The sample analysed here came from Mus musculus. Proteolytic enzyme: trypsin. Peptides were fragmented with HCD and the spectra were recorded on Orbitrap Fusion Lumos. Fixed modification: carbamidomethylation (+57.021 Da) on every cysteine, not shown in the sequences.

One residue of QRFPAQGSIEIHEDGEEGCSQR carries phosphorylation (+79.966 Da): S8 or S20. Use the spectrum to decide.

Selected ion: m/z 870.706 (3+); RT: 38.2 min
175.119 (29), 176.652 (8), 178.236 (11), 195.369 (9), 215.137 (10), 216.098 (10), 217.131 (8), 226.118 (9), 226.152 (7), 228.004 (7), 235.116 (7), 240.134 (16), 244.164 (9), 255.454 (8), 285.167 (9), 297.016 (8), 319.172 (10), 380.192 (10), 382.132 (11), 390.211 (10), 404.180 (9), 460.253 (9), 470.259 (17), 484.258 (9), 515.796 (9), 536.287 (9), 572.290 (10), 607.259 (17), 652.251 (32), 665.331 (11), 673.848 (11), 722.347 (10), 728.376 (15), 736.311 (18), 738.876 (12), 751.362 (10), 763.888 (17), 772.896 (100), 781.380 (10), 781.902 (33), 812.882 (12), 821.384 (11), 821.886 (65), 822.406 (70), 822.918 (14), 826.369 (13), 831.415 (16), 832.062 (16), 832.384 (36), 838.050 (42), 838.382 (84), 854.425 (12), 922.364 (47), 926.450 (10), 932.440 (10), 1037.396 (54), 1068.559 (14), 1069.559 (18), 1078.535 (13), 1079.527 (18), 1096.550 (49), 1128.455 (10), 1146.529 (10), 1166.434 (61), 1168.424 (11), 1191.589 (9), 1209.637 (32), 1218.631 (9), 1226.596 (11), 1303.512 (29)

The assignment to S8 agrees with y8 at 922.364, y9 at 1037.396 and y10 at 1166.434, while the assignment to S20 does not. S8 carries the modification: QRFPAQGS(ph)IEIHEDGEEGCSQR.

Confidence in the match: secure, 99%
Marked peaks:
y1	175.119
b2	285.167
int. EIH	380.192
int. HED	382.132
y3	390.211
b9-H3PO4^2+	484.258
y5	607.259
y11^2+	652.251
b12-H3PO4^2+	673.848
b6	728.376
y6	736.311
parent-H3PO4^3+	838.050
parent-H3PO4^3+ isotope	838.382
b8-H3PO4	854.425
y8	922.364
y9	1037.396
b10-H3PO4	1096.550
y10	1166.434
b11-H3PO4	1209.637
y11	1303.512